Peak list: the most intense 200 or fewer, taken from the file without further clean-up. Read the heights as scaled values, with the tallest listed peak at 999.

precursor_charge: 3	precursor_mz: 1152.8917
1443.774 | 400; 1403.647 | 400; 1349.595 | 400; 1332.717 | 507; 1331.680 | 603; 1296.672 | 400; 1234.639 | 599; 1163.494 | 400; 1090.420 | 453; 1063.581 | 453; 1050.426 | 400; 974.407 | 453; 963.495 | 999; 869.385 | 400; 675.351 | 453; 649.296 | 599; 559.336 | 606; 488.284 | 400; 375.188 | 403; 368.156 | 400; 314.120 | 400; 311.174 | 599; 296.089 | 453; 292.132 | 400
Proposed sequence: PVNSWTC[+57.0215]EDFLAVDESFQPTAVGFAEALNNK [0.60]
Assignments: 311.17 b3, 488.28 y4, 963.50 y9, 974.41 b8, 1234.64 y12, 1331.68 y13, 1349.60 b11

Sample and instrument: Taxon: Escherichia coli. Experimental condition: extract: phosphopeptide enrichment. Protein cleavage by trypsin. Tandem mass spectra were obtained on TripleTOF 5600.